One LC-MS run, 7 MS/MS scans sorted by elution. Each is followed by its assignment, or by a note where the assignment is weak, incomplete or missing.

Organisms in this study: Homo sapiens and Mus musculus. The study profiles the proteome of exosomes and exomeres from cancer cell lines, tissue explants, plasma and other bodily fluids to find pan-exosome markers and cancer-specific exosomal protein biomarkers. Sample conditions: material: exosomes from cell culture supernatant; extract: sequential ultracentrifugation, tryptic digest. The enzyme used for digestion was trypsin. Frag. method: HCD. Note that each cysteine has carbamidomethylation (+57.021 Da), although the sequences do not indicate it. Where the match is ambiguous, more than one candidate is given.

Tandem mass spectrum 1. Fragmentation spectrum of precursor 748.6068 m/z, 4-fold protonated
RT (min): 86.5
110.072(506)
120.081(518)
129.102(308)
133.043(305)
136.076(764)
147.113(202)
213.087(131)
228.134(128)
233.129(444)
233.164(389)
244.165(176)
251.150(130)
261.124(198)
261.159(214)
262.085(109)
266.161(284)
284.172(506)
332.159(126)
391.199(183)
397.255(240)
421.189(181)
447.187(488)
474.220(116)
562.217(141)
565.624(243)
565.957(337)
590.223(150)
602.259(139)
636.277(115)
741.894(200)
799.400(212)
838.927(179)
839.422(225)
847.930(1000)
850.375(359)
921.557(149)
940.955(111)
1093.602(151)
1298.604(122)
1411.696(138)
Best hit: FLCTGGVDPYADPNTCKGDSGGP(ox)LIVHK
Match confidence: 0.15
Next best: FLCTGGVDPYADP(ox)NTCKGDSGGPLIVHK (0.15); FLCTGGVDP(ox)YADPNTCKGDSGGPLIVHK (0.05); another sequence or form (0.65)
Matched peaks for the first candidate:
110.07 → immonium H
120.08 → immonium F
129.10 → y1-18
133.04 → immonium C(cam)
136.08 → immonium Y
147.11 → y1
213.09 → DP internal
233.13 → PY-28 internal
233.16 → a2
261.12 → PY internal
261.16 → b2
262.09 → CT internal
266.16 → y2-18
284.17 → y2
332.16 → PYA internal
421.19 → b3
447.19 → DPYA internal
565.96 → y16^3
636.28 → b6
839.42 → y16-18^2
850.38 → b8

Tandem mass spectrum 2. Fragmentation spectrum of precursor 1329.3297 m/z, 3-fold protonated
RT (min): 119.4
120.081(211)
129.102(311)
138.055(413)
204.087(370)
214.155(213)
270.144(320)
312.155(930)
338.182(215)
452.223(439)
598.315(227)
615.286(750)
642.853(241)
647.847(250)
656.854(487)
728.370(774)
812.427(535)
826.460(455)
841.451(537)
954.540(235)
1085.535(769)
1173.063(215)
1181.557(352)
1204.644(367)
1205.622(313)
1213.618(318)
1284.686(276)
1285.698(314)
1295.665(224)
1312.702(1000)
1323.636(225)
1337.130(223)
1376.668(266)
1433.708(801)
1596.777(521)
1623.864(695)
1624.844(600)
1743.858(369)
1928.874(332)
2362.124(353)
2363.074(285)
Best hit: QIWRIEGSDKVPVDPATYGQFYGGDSYIILYNYR selected as M+2
Match confidence: 0.55
Next best: QIWRIEGSDKVPVDPATYGQ(deam)FYGGDSYIILYNYR selected as M+1 (0.35)
From protein: Gelsolin (GSN, Q3SX14)
Matched peaks for the first candidate:
120.08 → immonium F
214.16 → a2
270.14 → PAT internal
312.16 → PVD internal
338.18 → y2
452.22 → y3
598.32 → b10-18^2
615.29 → y4
647.85 → b11-18^2
656.85 → b11^2
728.37 → y5
812.43 → b14^2
826.46 → b6
841.45 → y6
954.54 → y7
1085.54 → b9
1204.64 → y9
1213.62 → b10
1295.67 → b11-17
1312.70 → b11
1376.67 → y11
1433.71 → y12
1596.78 → y13
1623.86 → b14
1743.86 → y14

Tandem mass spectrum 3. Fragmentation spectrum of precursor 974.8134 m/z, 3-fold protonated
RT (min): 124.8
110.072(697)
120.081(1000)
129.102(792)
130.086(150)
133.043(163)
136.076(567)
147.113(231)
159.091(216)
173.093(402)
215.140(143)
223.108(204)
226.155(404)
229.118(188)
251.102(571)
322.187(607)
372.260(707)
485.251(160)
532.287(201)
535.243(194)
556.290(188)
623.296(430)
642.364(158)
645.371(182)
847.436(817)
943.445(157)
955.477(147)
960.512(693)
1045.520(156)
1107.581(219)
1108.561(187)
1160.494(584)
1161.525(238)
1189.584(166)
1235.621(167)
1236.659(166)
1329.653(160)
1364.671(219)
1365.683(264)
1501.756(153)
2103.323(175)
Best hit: AIHYALNCCGLAGGVEQFISDICPKK selected as M+1
Match confidence: 0.99
Calculated monoisotopic mass: 2920.4034 Da
Bonds covered: 14 of 25
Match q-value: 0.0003
From protein: CD9 antigen (CD9, P21926)
Order not fixed by the main ion series: A1-H3, L6-C8, C9-G10, L11-V15, S20-D21, P24-K25
Matched peaks:
110.07 → immonium H
120.08 → immonium F
129.10 → y1-18
130.09 → y1-17
133.04 → immonium C(cam)
136.08 → immonium Y
147.11 → y1
226.16 → PK internal
229.12 → VE internal
322.19 → b3
372.26 → y3
485.25 → b4
532.29 → y4
556.29 → b5
645.37 → y5
847.44 → y7
943.45 → b8
960.51 → y8
1107.58 → y9
1160.49 → b10
1235.62 → y10
1364.67 → y11
1365.68 → y11 isotope

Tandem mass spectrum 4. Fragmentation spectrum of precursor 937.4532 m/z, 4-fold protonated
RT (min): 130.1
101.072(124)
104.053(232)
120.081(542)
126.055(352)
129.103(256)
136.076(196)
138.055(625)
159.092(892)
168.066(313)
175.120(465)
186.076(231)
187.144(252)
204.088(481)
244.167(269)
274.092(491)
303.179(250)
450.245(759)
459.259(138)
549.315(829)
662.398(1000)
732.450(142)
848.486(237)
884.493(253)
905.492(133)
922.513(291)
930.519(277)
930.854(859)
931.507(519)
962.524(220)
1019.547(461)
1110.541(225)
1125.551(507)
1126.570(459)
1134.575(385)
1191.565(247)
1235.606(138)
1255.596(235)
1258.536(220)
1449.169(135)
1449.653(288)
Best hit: TTTIFLNGNRERPLDVFCDMETDGGGWLVFQR selected as M+2
Match confidence: 0.85
Next best: TTTIFLN(deam)GNRERPLDVFCDMETDGGGWLVFQR selected as M+1 (0.05)
Calculated monoisotopic mass: 3743.7825 Da
Bonds covered: 12 of 31
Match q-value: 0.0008
Order not fixed by the main ion series: T1-D19, M20-E21
Matched peaks for the first candidate:
101.07 → immonium Q
104.05 → immonium M
120.08 → immonium F
159.09 → immonium W
175.12 → y1
303.18 → y2
450.25 → y3
549.32 → y4
662.40 → y5
848.49 → y6
905.49 → y7
962.52 → y8
1019.55 → y9
1125.55 → b19^2
1134.58 → y10
1235.61 → y11
1255.60 → b21^2
1449.17 → b26^2

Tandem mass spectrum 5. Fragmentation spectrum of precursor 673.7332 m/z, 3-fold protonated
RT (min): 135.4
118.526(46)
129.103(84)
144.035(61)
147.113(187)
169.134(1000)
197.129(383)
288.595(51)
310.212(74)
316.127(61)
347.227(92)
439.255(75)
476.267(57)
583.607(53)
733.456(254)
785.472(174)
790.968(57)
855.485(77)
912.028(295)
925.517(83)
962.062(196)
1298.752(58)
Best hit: PVLEDLRQGLLPVLESLK
Match confidence: 0.90
Calculated monoisotopic mass: 2018.1776 Da
Error: +0.1 ppm
Bonds covered: 8 of 17
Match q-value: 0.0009
From protein: Apolipoprotein A-I (APOA1, P15497)
Order not fixed by the main ion series: P1-V2, L6-L11, P12-L14, S16-L17
Matched peaks:
129.10 → y1-18
147.11 → y1
169.13 → a2
197.13 → b2
310.21 → b3
347.23 → y3
439.26 → b4
476.27 → y4
733.46 → y13^2
785.47 → y7
790.97 → y14^2
855.49 → y15^2
912.03 → y16^2

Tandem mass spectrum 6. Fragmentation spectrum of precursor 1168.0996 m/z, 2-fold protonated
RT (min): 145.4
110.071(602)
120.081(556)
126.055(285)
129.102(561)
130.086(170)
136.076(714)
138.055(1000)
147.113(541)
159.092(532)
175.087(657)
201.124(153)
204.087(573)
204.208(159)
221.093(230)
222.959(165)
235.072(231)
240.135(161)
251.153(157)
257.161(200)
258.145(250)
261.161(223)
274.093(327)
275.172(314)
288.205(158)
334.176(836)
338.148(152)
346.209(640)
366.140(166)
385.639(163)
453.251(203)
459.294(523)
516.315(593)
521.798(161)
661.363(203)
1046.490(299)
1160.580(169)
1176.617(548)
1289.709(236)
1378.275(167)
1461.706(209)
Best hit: GYIFIDEAHITEALTW(ox)LAQK
Match confidence: 0.40
Next best: another sequence or form (0.60)
Matched peaks:
110.07 → immonium H
120.08 → immonium F
129.10 → y1-18
130.09 → y1-17
136.08 → immonium Y
147.11 → y1
159.09 → immonium W
221.09 → b2
257.16 → y2-18
258.15 → y2-17
261.16 → IF internal
275.17 → y2
334.18 → b3
338.15 → EAH internal
346.21 → y3
459.29 → y4
661.36 → y5
1046.49 → b9
1176.62 → y10
1289.71 → y11

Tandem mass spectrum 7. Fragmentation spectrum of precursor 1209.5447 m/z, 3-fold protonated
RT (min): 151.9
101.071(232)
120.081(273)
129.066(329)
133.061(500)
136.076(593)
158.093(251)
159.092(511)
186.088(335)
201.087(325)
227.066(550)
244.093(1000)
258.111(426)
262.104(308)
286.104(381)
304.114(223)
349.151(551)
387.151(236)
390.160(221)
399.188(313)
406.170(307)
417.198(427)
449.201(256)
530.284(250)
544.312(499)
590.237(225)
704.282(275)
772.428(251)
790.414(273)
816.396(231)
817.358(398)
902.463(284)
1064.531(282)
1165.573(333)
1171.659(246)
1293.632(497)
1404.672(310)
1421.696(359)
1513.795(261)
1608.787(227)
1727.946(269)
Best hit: DSTLIMQLLRDNLTLWTSDSAGEECDAAEGAEN selected as M+1
Match confidence: 0.90
Calculated monoisotopic mass: 3624.6196 Da
Bonds covered: 11 of 32
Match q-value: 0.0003
Order not fixed by the main ion series: D1-T3, M6-L8, L9-R10, D11-L13, T14-L15, W16-A27, A28-E29, G30-A31
Matched peaks:
101.07 → immonium Q
133.06 → y1
159.09 → immonium W
244.09 → y2-18
258.11 → AGE internal
262.10 → y2
286.10 → b3-18
304.11 → b3
387.15 → AGEE internal
390.16 → y4
399.19 → b4-18
417.20 → b4
530.28 → b5
590.24 → y6
902.46 → b8
1171.66 → b10
1513.80 → b13
1727.95 → b15